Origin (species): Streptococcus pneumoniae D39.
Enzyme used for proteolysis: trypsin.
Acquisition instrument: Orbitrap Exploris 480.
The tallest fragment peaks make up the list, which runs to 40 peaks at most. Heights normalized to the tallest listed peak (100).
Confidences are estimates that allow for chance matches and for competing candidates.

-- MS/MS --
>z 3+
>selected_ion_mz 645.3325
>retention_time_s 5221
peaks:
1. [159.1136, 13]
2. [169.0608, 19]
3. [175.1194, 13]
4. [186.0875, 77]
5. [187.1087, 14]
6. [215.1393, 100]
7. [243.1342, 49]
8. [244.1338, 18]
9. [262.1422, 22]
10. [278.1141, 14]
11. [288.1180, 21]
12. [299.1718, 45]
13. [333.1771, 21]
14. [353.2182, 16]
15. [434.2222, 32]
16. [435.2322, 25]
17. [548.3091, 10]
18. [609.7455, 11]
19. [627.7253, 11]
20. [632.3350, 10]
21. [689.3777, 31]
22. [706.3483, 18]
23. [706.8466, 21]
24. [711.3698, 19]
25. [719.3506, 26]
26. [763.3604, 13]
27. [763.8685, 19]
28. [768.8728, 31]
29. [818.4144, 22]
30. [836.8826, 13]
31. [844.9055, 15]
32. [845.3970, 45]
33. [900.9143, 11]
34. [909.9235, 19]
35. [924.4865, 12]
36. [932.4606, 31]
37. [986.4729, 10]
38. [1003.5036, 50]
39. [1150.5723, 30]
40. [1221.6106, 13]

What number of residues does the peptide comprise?
It contains 18 residues.

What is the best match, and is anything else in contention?
ANLVVSEAFANEGPTMKR
Confidence: 0.99
Alternatives: -

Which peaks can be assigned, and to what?
175.1194 = y1 +R; 689.3777 = y6; 818.4144 = y7 +E; 932.4606 = y8 +N; 1003.5036 = y9 +A; 1150.5723 = y10 +F; 1221.6106 = y11 +A; 719.3506 = y13^2+ +SE; 768.8728 = y14^2+ +V; 186.0875 = b2 +AN; 299.1718 = b3 +L; 986.4729 = y9-17; 169.0608 = b2-17; 159.1136 = int(VS-28); 187.1087 = int(VS); 288.1180 = int(SEA)

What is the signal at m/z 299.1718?
At m/z 299.1718: b3, corresponding to the first 3 residues (ANL), charge 1+.